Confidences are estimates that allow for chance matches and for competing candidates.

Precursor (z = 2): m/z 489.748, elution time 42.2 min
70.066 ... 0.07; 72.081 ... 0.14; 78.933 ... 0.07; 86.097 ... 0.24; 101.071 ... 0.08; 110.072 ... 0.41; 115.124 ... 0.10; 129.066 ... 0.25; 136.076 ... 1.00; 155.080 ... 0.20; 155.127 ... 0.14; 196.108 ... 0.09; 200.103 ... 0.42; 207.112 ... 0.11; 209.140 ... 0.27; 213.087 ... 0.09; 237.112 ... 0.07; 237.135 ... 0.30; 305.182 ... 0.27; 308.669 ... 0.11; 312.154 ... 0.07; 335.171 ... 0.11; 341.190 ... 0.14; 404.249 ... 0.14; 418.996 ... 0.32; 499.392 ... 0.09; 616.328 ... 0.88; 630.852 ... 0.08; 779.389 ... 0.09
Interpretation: AGAYPDVTGK (firm)
Chemical formula: C43H67N11O15 | Backbone bonds with an ion: 5 of 9 | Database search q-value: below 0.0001 | From protein: Uncharacterized protein (CHLRE_11g482001v5, A0A2K3D8S7) | Order not fixed by the main ion series: A1-G2, P5-D6, T8-K10
Peak assignments: 70.066 (immonium P); 72.081 (immonium V); 101.071 (a2); 129.066 (b2); 136.076 (immonium Y); 200.103 (b3); 213.087 (internal PD); 305.182 (y3); 308.669 (y6²⁺); 312.154 (internal PDV); 404.249 (y4); 616.328 (y6); 779.389 (y7)

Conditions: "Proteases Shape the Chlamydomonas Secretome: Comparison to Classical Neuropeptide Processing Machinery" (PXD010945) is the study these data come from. Species sampled: Chlamydomonas reinhardtii. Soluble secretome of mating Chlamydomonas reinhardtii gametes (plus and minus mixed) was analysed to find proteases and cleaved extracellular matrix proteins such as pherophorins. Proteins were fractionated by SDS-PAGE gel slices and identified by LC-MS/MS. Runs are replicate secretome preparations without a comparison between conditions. Conditions of this sample: material: soluble secretome of mating gametes; extract: SDS-PAGE gel slice, tryptic digest. The peptides result from digestion with trypsin. Acquired on Orbitrap Fusion.